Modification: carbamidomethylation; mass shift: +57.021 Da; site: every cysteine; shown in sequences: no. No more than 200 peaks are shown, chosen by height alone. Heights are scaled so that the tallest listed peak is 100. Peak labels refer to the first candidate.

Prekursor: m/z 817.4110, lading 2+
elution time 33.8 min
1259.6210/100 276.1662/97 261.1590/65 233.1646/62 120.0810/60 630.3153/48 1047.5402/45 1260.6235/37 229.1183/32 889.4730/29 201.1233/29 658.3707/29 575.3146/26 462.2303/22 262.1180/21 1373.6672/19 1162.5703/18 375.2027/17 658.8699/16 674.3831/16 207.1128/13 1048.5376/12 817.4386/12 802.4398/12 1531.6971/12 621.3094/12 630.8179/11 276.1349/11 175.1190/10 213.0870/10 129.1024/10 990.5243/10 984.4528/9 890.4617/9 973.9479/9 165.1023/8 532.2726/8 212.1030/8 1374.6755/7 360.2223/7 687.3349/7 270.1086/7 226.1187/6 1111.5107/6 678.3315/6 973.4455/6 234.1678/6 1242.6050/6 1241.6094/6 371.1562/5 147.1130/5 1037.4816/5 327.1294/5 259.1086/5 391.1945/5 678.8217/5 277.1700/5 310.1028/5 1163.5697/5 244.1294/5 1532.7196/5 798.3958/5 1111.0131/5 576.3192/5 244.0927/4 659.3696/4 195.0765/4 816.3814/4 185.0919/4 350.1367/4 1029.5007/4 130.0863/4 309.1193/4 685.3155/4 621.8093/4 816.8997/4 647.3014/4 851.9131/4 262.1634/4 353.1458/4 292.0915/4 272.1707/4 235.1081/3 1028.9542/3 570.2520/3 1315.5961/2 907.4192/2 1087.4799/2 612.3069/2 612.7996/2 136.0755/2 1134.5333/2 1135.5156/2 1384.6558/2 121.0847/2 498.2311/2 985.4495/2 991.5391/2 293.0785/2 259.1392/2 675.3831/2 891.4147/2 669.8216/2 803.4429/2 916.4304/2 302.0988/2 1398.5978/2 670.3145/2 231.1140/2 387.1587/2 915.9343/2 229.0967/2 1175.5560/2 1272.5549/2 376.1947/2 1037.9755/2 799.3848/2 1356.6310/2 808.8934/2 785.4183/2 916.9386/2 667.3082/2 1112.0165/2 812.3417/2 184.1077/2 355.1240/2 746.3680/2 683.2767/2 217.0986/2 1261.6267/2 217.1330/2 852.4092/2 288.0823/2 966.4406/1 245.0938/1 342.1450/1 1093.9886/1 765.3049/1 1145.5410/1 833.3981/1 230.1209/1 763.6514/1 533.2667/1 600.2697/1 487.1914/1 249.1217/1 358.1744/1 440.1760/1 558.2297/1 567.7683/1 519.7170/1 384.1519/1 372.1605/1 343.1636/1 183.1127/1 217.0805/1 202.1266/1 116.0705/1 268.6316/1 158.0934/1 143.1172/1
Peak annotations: y1+ +R (175.1190), y2+ +T (276.1662), y3+ +D (391.1945), y4+ +A (462.2303), y5+ +I (575.3146), y6+ +V (674.3831), y7+ +Q (802.4398), y8+ +S (889.4730), y9+ +T (990.5243), y10+ +G (1047.5402), y11+ +D (1162.5703), y12+ +P (1259.6210), y12++ (630.3153), y13+ +N (1373.6672), y13++ (687.3349), b2+ +IF (261.1590), b3+ +N (375.2027), y1-NH3+ (158.0934), y2-NH3+ (259.1392), y7-NH3+ (785.4183), y11-NH3+ (1145.5410), y12-H2O+ (1241.6094), y12-NH3+ (1242.6050), y12-H2O++ (621.3094), y13-NH3+ (1356.6310), y13-H2O++ (678.3315), y13-NH3++ (678.8217), b3-NH3+ (358.1744), b5-NH3+ (570.2520), a2+ (233.1646), parent-NH3++ (808.8934), int NP-CO (184.1077), int PD-CO (185.0919), int NP (212.1030), int PD (213.0870), int DT (217.0805), int FN (262.1180), int PDG (270.1086), int NPD (327.1294), int PDGT (371.1562), int NPDG (384.1519), immonium F (120.0810), immonium F isotope (121.0847), a2+ isotope (234.1678), b2+ isotope (262.1634), y2+ isotope (277.1700), int PDGT isotope (372.1605), y5+ isotope (576.3192), y12-H2O++ isotope (621.8093), y12++ isotope (630.8179), y6+ isotope (675.3831), y7+ isotope (803.4429), y10+ isotope (1048.5376), y11+ isotope (1163.5697), y12+ isotope (1260.6235), y12+ 2nd isotope (1261.6267), y13+ isotope (1374.6755)
Potential peptides:
#1 IFNPDGTSQVIADTR, probability 0.99
Cleavages seen: 13 of 14
From protein: MYXO-CTERM domain-containing protein (MXAN_5453, Q1D177)
Protein positions: 302-316
Likely co-fragmented peptide: VEFQDQAPRDEPFGSVDGDVNK [z=3] - y1+ (147.1130), b2+ (229.1183), y3+ (360.2223), y5+ (532.2726), y6+ (647.3014), y7+ (746.3680), y8+ (833.3981), b11+ (1315.5961)

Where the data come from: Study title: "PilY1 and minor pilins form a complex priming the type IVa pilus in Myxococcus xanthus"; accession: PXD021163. Sampled organism(s): Myxococcus xanthus DK 1622. The sample: strain: DK1622 derivative. Peptides were produced with trypsin as the protease. What were the spectra measured on? Q Exactive.